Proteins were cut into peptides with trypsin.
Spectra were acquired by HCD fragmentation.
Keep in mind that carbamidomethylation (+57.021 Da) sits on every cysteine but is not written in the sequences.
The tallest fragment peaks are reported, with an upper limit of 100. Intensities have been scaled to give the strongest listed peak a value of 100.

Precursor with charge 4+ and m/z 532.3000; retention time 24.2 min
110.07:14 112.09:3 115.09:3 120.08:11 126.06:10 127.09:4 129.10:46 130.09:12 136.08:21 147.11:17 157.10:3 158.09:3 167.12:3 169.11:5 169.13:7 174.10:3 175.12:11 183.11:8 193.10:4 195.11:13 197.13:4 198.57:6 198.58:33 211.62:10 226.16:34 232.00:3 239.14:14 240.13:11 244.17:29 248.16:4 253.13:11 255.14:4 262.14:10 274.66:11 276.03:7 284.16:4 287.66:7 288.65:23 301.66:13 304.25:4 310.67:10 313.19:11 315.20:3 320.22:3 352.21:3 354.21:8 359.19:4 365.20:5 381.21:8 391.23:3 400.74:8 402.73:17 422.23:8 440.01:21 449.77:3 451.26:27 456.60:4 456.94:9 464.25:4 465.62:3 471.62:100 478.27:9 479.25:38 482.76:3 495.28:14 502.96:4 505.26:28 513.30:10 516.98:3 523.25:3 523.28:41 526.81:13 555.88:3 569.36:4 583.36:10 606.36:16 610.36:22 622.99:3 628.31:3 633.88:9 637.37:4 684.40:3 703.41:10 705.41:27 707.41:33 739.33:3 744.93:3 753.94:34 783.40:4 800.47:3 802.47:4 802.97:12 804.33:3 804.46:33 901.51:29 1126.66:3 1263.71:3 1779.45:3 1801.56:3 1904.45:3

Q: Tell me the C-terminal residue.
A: K = lysine.

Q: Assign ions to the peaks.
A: 110.07: imm. H | 112.09: imm. R-NH3 | 129.10: y1-H2O | 130.09: y1-NH3 | 147.11: y1 | 167.12: int(PP-CO) | 169.13: int(PV-CO) | 174.10: b3-H2O++ | 183.11: b3++ | 195.11: int(PP) | 197.13: int(PV) | 211.62: b4++ | 226.16: y2-H2O | 244.17: y2 | 253.13: b5-H2O++ | 262.14: b5++ | 284.16: int(PVS) | 301.66: b6-H2O++ | 310.67: b6++ | 313.19: int(SPK) | 315.20: y3 | 354.21: y7++ | 359.19: b7++ | 365.20: b3 | 381.21: int(PPVS) | 391.23: int(PPPV) | 402.73: y8++ | 422.23: b4 | 451.26: y9++ | 464.25: int(PPPTA) | 478.27: int(PPPVS) | 495.28: a5 | 502.96: y15+++ | 505.26: b5-H2O | 513.30: y5 | 523.28: b5 | 606.36: int(PPVSPK) | 610.36: y6 | 705.41: y14++ | 707.41: y7 | 744.93: y15-H2O++ | 753.94: y15++ | 802.47: y16++ | 804.46: y8 | 901.51: y9 | 1126.66: y11

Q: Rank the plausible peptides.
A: RAHGTPPPVSPKPPPPPTAPK [good]

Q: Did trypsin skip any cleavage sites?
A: 1 found, after R1.

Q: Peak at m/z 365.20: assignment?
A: The peak at m/z 365.20 comes from b3, that is, the first 3 residues (RAH), charge 1+.

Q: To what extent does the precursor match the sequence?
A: By calculation the m/z is 532.3022, which means an error of -4.1 ppm.

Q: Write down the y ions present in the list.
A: y1, y2, y3, y5, y6, y7, y8, y9, y11, y14, y15 and y16.